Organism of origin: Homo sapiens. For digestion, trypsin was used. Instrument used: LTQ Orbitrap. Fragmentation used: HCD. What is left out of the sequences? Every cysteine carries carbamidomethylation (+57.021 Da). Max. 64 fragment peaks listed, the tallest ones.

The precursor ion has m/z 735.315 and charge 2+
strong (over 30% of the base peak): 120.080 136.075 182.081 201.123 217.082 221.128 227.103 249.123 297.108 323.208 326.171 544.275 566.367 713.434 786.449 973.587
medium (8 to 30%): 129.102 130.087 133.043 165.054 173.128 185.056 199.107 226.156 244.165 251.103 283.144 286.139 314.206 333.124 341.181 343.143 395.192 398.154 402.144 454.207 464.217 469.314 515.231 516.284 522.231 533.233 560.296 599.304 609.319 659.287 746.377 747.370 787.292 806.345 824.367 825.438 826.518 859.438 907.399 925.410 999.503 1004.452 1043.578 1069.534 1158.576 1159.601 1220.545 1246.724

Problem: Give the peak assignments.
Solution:
  120.08 imm. F
  136.08 imm. Y
  297.11 y2
  182.08 y1
  201.12 b2
  173.13 a2
  343.14 b3-H2O
  907.40 b9-H2O
  398.15 y3
  133.04 imm. C(cam)
  806.35 b8-H2O
  333.12 internal CAT
  515.23 b5-H2O
  659.29 b7-H2O
  533.23 b5
  824.37 b8
  925.41 b9

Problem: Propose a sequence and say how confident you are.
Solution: LSCATSGFTFTDY (near certain)

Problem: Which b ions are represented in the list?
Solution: b2, b5, b8 and b9.